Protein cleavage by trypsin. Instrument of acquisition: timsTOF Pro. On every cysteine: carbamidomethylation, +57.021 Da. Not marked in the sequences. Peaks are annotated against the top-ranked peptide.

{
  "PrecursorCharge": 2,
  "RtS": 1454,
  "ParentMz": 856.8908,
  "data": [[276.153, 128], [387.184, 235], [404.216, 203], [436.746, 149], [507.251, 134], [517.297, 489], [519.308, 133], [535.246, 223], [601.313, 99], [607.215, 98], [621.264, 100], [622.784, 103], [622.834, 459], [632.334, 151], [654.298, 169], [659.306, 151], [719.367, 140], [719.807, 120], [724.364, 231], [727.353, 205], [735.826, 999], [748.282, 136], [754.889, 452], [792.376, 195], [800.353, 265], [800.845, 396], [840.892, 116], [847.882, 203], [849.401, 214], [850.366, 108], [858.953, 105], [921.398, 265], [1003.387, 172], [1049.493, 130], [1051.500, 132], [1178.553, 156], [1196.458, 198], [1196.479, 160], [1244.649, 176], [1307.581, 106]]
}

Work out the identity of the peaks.
y2 276.153, y3 404.216, y4 517.297, y5 632.334, y7 921.398, y8 1049.493, y9 1178.553, y10 1307.581, y10++ 654.298, y11++ 735.826, y12++ 800.353, b4 535.246, b6 792.376, b9 1196.479, y3-NH3 387.184, precursor-H2O++ 847.882

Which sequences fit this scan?
IEYEEKCEDLQEK, confident

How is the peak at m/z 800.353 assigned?
The identity of the m/z 800.353 peak is y12++: the last 12 residues (EYEEKCEDLQEK), charge 2+.

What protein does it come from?
Progesterone-induced-blocking factor 1 (EDS130_LOCUS16313, A0A814FIN1, Adineta ricciae), residues 33 to 45; the same sequence is also encoded elsewhere (other genes: 1).

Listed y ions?
y2, y3, y4, y5, y7, y8, y9, y10, y11 and y12.